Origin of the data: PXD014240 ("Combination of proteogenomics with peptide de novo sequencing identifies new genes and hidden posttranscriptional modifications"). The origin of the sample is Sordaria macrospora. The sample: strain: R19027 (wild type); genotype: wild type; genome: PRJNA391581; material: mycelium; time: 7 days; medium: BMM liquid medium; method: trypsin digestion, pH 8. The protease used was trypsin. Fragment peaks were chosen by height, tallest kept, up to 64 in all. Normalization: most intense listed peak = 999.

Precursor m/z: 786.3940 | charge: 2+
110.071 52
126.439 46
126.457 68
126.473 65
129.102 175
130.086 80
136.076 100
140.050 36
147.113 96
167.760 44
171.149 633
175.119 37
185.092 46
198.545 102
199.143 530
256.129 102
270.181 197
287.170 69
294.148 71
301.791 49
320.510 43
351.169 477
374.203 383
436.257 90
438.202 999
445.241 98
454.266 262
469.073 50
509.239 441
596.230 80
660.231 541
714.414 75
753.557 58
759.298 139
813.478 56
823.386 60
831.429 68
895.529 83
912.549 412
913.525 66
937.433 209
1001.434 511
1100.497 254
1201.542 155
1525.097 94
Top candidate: VVATTVNKVC(+47.98)ASGM(+15.99)K, probable, 90%
Chemical formula: C63H114N18O24S2; Precursor mass error: +2.5 ppm; Matched intensity: 84%; Cleavages seen: 12 of 14; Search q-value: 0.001; Source protein: acetyl-CoA C-acetyltransferase (SMACR_05789, A0A8S8ZIR3); Position in protein: 84-98; Species: Sordaria macrospora; Precursor neutral mass: 1570.773 Da; Order taken from the database: N7-K8
Peak annotations: y1 (147.113), y2 (294.148), y3 (351.169), y4 (438.202), y5 (509.239), y6 (660.231), y7 (759.298), y9 (1001.434), y10 (1100.497), y11 (1201.542), b2 (199.143), b3 (270.181), b8 (813.478), b9 (912.549), y1-H2O (129.102), y1-NH3 (130.086), y3-CH4SO (287.170), y4-CH4SO (374.203), y5-CH4SO (445.241), y6-CH4SO (596.230), y9-CH4SO (937.433), b5-H2O (454.266), b9-NH3 (895.529), a2 (171.149)